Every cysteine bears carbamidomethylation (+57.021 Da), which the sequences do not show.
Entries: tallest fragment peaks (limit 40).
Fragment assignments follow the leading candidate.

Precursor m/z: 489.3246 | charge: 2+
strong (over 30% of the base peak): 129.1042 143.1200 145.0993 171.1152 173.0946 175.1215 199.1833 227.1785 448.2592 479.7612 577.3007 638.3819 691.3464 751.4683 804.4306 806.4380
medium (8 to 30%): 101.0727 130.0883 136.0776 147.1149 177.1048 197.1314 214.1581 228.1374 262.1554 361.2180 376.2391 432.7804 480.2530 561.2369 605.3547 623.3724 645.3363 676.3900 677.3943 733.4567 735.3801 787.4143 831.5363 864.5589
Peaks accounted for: y1 147.1149 | y5 638.3819 | y6 751.4683 | y6^2 376.2391 | y7 864.5589 | y7^2 432.7804 | b2 227.1785 | b7 831.5363 | y1-H2O 129.1042 | y1-NH3 130.0883 | y6-H2O 733.4567 | a2 199.1833
Leading candidate: LLLTRPHK
Posterior probability: 99%
Other candidates: none
Modified residues: none | Mass error: +16.8 ppm | Intensity explained: 33% | Cleavages seen: 4 of 7 | From protein: ABC transporter permease subunit (RAK27_10385, A0AAW9JQU6) | Location: 175-182 | Protein's organism: Carnobacterium maltaromaticum | Neutral mass: 976.635 Da
Probable second peptide in the scan: TALNESVSR, charge 2, m/z 488.76; its peaks: b2 173.0946 | y1 175.1215 | y2 262.1554 | y4 448.2592 | y5 577.3007 | y6 691.3464 | y7 804.4306

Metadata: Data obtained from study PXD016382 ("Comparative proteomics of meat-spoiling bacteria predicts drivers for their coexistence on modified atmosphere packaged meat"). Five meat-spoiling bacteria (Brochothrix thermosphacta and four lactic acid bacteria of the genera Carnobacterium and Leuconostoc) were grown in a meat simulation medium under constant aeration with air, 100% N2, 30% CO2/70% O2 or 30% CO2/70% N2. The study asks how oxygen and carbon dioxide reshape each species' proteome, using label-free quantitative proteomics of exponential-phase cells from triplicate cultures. Conditions of this sample: material: bacterial cells; medium: meat simulation medium; time: exponential growth phase. The sample was digested using trypsin. Acquisition details: instrument Q Exactive HF-X, fragmentation HCD.